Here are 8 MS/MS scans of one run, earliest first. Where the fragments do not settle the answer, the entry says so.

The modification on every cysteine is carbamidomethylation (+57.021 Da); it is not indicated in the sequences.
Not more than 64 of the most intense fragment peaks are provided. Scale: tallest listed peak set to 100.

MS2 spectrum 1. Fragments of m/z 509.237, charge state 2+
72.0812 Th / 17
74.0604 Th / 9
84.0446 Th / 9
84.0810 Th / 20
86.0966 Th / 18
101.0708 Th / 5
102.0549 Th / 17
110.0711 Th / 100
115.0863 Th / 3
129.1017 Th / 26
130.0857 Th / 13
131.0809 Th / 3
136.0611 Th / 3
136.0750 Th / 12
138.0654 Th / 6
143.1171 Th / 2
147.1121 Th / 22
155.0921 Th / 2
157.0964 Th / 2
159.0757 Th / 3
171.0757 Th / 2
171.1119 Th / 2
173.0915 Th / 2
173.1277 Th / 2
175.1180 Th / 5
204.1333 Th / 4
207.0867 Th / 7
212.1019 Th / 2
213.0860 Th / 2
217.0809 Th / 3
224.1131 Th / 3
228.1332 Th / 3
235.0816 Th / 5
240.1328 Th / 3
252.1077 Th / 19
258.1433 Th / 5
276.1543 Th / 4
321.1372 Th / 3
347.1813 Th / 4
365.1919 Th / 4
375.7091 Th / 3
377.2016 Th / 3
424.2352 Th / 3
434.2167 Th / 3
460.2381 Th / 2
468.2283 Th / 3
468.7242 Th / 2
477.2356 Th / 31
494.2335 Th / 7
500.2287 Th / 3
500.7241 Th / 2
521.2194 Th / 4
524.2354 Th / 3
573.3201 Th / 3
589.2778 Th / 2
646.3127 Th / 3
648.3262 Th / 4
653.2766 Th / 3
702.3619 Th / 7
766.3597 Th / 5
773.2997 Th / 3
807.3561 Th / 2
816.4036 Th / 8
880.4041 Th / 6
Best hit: HNLEM[Oxidation]TEK
Probability correct: 99%
Interpreted peaks:
T immonium 74.06
E-H2O immonium 84.04
K-NH3 immonium 84.08
L/I immonium 86.10
E immonium 102.05
H immonium 110.07
y1-H2O 129.10
y1-NH3 130.09
y1 147.11
a2 224.11
internal-NL 228.13
b2-NH3 235.08
b2 252.11
y2-H2O 258.14
y2 276.15
b5 2+ 321.14
b3-H2O 347.18
b3 365.19
y3 377.20
y4-CH4SO 460.24
precursor-CH4SO 2+ 477.24
b4 494.23
precursor-H2O 2+ 500.23
precursor-NH3 2+ 500.72
y4 524.24
y5-CH4SO 589.28
y5 653.28
y6-CH4SO 702.36
y6 766.36
b7-CH4SO 807.36
y7-CH4SO 816.40
y7 880.40

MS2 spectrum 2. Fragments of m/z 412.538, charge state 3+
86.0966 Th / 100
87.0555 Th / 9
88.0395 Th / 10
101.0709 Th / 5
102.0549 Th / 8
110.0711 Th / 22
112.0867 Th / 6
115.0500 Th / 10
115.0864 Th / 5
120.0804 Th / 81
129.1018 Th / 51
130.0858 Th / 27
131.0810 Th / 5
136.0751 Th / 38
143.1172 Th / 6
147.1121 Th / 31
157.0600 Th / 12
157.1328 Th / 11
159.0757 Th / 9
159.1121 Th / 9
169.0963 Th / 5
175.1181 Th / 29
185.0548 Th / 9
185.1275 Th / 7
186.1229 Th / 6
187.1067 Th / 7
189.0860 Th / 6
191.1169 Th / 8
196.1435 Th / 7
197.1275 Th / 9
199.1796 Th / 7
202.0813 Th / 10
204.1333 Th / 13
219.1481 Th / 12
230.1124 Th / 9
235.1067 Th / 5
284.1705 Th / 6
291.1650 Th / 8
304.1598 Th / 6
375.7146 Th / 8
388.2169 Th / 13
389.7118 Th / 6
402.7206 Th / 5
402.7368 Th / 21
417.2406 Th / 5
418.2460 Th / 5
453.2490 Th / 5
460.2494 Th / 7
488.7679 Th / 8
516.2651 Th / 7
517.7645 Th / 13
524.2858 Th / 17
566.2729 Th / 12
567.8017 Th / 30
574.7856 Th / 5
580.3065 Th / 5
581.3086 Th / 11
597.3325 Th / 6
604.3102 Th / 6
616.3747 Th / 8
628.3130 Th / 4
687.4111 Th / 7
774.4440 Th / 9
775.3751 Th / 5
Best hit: SNDDFRLPSGK
Probability correct: 99%
Interpreted peaks:
L/I immonium 86.10
N immonium 87.06
D immonium 88.04
R-NH3 immonium 112.09
F immonium 120.08
y1-H2O 129.10
y1-NH3 130.09
y1 147.11
b2-NH3 185.05
y2-H2O 186.12
y2-NH3 187.11
b2 202.08
y2 204.13
y3 291.17
y4 388.22
y7 2+ 402.74
y8 2+ 460.25
y9 2+ 517.76
y10-NH3 2+ 566.27
y10 2+ 574.79

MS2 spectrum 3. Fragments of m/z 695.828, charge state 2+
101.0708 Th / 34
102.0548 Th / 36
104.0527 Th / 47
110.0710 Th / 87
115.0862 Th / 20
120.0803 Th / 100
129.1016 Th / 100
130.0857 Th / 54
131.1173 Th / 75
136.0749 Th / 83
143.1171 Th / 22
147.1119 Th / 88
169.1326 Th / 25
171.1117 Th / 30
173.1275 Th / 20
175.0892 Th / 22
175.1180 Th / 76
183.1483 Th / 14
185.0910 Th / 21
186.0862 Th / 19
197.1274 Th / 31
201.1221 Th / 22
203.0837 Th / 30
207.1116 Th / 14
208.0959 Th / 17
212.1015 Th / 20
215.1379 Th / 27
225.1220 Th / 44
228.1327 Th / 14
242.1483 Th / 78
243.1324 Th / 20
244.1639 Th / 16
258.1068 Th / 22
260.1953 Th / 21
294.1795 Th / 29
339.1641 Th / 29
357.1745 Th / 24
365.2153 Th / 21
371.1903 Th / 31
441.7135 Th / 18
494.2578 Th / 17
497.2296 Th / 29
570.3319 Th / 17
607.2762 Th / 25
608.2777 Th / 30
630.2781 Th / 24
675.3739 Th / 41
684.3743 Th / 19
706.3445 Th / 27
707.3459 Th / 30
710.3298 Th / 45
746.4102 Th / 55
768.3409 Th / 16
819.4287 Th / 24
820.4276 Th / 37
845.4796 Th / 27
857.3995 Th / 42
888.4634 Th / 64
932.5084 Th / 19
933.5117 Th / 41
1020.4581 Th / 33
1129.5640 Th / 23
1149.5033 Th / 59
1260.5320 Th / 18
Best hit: IQEYFSEEAFK
Probability correct: 99%
Interpreted peaks:
Q immonium 101.07
E immonium 102.05
F immonium 120.08
y1-H2O 129.10
y1-NH3 130.09
Y immonium 136.07
y1 147.11
b2-NH3 225.12
b2 242.15
y2 294.18
y3 365.22
b3 371.19
y4 494.26
y10-H2O 2+ 630.28
y6 710.33
y7 857.40
y8 1020.46
y9 1149.50
y10-NH3 1260.53

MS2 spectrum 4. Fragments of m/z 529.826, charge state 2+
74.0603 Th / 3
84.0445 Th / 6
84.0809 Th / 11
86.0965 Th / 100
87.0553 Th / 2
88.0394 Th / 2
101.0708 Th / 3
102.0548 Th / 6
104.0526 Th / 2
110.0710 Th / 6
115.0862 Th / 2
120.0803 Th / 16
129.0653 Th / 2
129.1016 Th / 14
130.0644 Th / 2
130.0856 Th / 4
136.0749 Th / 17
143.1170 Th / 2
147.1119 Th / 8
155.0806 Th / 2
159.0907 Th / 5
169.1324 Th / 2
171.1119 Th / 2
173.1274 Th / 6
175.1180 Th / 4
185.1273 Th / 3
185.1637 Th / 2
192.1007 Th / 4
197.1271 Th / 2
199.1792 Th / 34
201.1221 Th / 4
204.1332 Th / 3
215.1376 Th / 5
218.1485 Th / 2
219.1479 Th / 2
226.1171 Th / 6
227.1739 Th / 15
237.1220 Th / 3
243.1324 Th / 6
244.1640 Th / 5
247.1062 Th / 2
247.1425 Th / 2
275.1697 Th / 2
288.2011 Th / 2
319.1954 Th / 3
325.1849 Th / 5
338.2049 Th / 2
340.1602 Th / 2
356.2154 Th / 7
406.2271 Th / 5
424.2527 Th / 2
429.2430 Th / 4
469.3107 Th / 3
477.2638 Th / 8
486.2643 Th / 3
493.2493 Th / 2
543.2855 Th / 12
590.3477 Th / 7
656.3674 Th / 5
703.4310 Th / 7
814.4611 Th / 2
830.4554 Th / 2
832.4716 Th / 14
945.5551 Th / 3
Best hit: LLELLASTAK
Probability correct: 99%
Interpreted peaks:
T immonium 74.06
E-H2O immonium 84.04
K-NH3 immonium 84.08
L/I immonium 86.10
E immonium 102.05
y1-H2O 129.10
y1-NH3 130.09
y1 147.11
internal-LA 185.13
a2 199.18
y2-NH3 201.12
internal-LE-CO 215.14
y2 218.15
b2 227.17
internal-LE 243.13
y3 319.20
b3-H2O 338.20
b3 356.22
y4 406.23
y5 477.26
y6 590.35
y7 703.43
y8-H2O 814.46
y8 832.47
y9 945.56

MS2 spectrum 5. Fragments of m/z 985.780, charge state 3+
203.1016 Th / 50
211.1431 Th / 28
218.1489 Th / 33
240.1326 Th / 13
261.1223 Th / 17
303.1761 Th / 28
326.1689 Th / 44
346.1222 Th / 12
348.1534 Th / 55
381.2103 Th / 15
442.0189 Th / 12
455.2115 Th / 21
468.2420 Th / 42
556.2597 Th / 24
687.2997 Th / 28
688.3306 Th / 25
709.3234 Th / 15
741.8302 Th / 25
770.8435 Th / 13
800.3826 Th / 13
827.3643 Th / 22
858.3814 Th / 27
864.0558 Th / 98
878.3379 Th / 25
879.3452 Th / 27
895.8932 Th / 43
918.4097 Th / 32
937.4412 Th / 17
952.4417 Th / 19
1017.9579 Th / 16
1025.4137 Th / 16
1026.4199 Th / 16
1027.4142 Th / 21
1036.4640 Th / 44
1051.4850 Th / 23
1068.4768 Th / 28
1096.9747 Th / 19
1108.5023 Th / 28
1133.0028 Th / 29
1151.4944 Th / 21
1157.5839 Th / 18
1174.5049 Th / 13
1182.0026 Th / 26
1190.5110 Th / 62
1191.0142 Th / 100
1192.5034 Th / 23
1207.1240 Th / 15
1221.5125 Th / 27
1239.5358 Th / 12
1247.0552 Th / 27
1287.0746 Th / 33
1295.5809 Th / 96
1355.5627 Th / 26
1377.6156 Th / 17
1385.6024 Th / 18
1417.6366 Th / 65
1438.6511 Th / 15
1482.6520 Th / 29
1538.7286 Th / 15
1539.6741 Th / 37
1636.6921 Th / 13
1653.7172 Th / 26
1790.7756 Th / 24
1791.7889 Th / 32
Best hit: TTYPIDETMIHNGPPHDSNFGYSYAK
Probability correct: 99%
Interpreted peaks:
b2 203.10
internal-PI 211.14
y2 218.15
internal-YP 261.12
internal-PID 326.17
internal-DET 346.12
b3-H2O 348.15
y3 381.21
internal-PIDE 455.21
y4 468.24
internal-PIDET 556.26
internal-PIDETM 687.30
y6 688.33
y13 2+ 741.83
y15 2+ 827.36
y23 3+ 864.06
y16 2+ 895.89
y24 3+ 918.41
y17 2+ 952.44
y18 2+ 1017.96
y9 1036.46
y19 2+ 1068.48
y20 2+ 1133.00
y10 1151.49
y21-NH3 2+ 1182.00
y21 2+ 1190.51
y21 2+ isotope 1191.01
y22 2+ 1247.06
y23-NH3 2+ 1287.07
y23 2+ 1295.58
y12 1385.60
y13 1482.65
y14 1539.67
y15-NH3 1636.69
y15 1653.72
y16 1790.78
y16 isotope 1791.79

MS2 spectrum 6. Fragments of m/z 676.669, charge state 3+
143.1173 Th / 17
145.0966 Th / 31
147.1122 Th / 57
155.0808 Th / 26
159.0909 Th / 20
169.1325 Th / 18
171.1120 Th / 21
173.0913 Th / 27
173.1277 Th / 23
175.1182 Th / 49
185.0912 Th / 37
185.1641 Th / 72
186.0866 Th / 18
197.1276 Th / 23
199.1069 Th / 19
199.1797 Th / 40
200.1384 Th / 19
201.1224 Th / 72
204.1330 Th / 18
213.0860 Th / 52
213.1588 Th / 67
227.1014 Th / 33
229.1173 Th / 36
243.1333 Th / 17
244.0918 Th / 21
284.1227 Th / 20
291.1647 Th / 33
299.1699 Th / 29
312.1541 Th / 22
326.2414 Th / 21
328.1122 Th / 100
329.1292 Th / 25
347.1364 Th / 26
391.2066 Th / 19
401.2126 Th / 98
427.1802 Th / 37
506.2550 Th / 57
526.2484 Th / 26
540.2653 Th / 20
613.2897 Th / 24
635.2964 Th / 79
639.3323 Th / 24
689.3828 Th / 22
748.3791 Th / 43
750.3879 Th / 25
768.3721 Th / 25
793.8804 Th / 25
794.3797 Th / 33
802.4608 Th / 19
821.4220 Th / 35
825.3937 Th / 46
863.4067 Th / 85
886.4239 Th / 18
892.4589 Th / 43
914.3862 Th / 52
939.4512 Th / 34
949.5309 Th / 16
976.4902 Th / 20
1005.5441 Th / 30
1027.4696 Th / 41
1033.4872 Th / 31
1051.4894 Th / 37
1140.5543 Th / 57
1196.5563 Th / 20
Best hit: no peptide assigned
Some peaks fit a peptide that may have been co-isolated: IVLLDCSLEYK, charge 2, m/z 676.86; its peaks: y1 147.11, b2 213.16, b3 326.24, y5 639.33, y7 914.39, y8 1027.47, y9 1140.55

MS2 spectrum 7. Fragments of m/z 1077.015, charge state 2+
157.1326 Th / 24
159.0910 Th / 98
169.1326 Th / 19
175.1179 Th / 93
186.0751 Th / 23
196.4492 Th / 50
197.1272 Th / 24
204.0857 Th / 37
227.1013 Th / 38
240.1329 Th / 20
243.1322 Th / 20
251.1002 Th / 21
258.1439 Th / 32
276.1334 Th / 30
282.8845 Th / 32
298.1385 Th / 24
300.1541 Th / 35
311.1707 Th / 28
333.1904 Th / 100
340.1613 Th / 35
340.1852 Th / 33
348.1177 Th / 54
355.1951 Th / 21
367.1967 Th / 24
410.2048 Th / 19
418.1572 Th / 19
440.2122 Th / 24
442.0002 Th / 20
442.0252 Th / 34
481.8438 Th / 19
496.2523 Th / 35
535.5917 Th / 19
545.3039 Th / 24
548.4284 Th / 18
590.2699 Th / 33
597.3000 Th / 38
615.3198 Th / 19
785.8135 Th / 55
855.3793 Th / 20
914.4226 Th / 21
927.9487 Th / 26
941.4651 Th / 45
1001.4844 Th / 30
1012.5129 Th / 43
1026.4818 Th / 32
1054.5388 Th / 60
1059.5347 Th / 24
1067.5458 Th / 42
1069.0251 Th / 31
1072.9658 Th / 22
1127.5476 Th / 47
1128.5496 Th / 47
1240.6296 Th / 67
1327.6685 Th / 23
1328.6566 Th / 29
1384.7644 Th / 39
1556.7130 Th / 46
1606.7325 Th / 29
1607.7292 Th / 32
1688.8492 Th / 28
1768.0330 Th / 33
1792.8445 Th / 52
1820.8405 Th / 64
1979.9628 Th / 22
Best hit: ALDEAGREVWLSNDTYWK
Probability correct: 90%
Interpreted peaks:
a2 157.13
W immonium 159.09
b3 300.15
y2 333.19
internal-SNDT 418.16
y3 496.25
y4 597.30
b9 941.47
y8 1026.48
b10 1127.55
b10 isotope 1128.55
b11 1240.63
b12 1327.67
b14 1556.71
a16 1792.84
b16 1820.84

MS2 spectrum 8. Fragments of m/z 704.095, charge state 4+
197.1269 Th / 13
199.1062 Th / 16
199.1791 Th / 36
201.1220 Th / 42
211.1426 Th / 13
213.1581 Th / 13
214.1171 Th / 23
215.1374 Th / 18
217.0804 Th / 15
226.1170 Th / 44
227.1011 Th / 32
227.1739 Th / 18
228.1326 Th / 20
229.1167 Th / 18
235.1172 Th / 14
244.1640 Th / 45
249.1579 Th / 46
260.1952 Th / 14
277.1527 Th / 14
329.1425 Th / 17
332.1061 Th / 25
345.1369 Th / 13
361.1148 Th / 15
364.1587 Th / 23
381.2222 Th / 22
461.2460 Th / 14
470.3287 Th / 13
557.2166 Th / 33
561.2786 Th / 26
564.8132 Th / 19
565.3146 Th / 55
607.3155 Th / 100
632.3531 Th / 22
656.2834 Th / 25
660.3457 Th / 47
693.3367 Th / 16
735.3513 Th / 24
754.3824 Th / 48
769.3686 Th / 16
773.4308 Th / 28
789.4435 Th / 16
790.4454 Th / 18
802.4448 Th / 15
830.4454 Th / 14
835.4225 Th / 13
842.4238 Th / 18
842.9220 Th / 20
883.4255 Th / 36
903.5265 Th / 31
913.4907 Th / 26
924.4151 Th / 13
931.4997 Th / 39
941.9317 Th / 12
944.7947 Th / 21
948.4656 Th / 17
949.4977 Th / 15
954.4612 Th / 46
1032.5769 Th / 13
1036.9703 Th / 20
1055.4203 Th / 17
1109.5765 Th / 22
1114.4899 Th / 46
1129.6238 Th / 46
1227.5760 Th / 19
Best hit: LYFHVLGTPQSEDVLCAEFPEHPK
Probability correct: 99%
Interpreted peaks:
y2 244.16
a2 249.16
b2 277.15
internal-SED 332.11
internal-QSE 345.14
internal-CAE 361.11
internal-PEH 364.16
y3 381.22
internal-PQSED 557.22
b4 561.28
y5 607.32
a5 632.35
internal-PQSEDV 656.28
b5 660.35
b13-H2O 2+ 735.35
y6 754.38
b6 773.43
b7 830.45
y7 883.43
b8-H2O 913.49
b8 931.50
y16 2+ 941.93
y8 954.46
y9 1114.49
y10 1227.58

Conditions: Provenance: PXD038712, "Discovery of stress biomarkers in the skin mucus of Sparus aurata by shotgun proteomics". Taxonomy: Sparus aurata. The sample: material: skin mucus; treatment: hypoxia. Proteins were cut into peptides with trypsin. The instrument was Q Exactive.